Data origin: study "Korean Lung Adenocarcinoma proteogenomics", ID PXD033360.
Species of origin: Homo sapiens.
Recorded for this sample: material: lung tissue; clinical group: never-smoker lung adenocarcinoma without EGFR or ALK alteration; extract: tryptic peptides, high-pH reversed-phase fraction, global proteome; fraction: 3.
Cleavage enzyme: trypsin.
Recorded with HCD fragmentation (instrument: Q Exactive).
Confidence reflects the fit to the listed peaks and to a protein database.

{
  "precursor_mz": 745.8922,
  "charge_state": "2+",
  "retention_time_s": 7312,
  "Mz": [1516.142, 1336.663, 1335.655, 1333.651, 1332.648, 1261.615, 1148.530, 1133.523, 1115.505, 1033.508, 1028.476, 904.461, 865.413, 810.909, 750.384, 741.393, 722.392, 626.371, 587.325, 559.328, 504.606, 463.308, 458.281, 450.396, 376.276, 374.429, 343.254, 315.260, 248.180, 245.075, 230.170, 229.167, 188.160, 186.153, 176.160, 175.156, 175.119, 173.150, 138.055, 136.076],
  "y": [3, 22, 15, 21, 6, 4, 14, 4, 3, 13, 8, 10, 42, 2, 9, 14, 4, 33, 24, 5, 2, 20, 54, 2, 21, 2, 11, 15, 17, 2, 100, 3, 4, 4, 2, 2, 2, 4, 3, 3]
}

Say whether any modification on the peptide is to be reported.
Yes, it is modified: a TMT 6/10/11-plex tag on the N-terminus and a TMT 6/10/11-plex tag on K8.

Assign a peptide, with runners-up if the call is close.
{"[+229.1629]-IDEYDYSK[+229.1629]": "99%"}

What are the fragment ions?
376.276 (y1+) | 463.308 (y2+) | 626.371 (y3+) | 741.393 (y4+) | 904.461 (y5+) | 1033.508 (y6+) | 1148.530 (y7+) | 343.254 (b1+) | 458.281 (b2+) | 587.325 (b3+) | 750.384 (b4+) | 865.413 (b5+) | 1028.476 (b6+) | 1115.505 (b7+) | 315.260 (a1+) | 559.328 (a3+) | 722.392 (a4+) | 245.075 (internal-DE) | 136.076 (Y immonium) | 230.170 (whole tag)